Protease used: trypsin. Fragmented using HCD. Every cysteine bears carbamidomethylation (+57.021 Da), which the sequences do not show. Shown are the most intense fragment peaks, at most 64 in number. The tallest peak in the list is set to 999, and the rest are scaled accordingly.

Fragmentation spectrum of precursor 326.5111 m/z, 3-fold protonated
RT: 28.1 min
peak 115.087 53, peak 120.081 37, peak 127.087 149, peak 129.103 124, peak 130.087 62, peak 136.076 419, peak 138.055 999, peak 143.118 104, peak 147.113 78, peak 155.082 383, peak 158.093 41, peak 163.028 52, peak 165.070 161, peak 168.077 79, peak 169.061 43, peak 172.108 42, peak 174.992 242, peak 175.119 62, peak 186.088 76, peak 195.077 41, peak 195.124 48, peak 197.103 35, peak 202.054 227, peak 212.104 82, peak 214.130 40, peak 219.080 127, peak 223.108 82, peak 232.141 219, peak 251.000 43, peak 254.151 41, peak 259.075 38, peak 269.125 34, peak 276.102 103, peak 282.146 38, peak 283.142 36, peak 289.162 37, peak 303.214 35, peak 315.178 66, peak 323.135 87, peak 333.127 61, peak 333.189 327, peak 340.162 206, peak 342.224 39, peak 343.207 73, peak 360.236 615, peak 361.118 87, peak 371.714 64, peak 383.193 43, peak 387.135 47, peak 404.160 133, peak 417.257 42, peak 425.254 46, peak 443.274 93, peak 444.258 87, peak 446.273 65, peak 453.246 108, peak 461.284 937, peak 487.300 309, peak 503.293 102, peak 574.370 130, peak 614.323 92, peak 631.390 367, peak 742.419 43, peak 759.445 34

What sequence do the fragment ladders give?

Given a precursor m/z of 326.5111 and a charge of 3+, the neutral mass equals 976.511 Da.

Take water plus a proton (19.018) as the start and read the y series from the C-terminus:
y1 147.113: +128.095 = K
y2 303.214: +156.101 = R
y3 360.236: +57.022 = G
y4 461.284: +101.048 = T
y5 574.370: +113.086 = L/I
y6 631.390: +57.020 = G
y7 759.445: +128.055 = Q
What is left from the last y ion to MH+: 218.07 = tentatively A + M(+15.99), or M + S, order unknown

For the b series, read from the N-terminus and start from a proton (1.007):
b2 219.080: +218.073 = tentatively A + M(+15.99), or M + S, order unknown
b4 404.160: +185.080 = tentatively A + N, or G + Q, order unknown

Reading, N- to C-terminus: <218.073>QGLTGRK (unresolved stretches are given as masses). Leu and Ile weigh the same, so both are written L.

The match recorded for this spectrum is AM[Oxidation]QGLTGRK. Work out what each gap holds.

- AM[Oxidation]: calculated 218.073, observed 218.073
Calculated mass 976.512 Da; observed 976.511 Da.

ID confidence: 99%
Fragment ions: {"129.10": "y1-H2O", "130.09": "y1-NH3", "147.11": "y1", "155.08": "b2-CH4SO", "172.11": "y3-NH3²⁺", "219.08": "b2", "283.14": "b3-CH4SO", "303.21": "y2", "315.18": "internal TGR", "340.16": "b4-CH4SO", "342.22": "y3-H2O", "343.21": "y3-NH3", "360.24": "y3", "371.71": "y7-NH3²⁺", "387.14": "b4-NH3", "404.16": "b4", "443.27": "y4-H2O", "444.26": "y4-NH3", "453.25": "b5-CH4SO", "461.28": "y4", "574.37": "y5", "631.39": "y6", "742.42": "y7-NH3", "759.45": "y7"}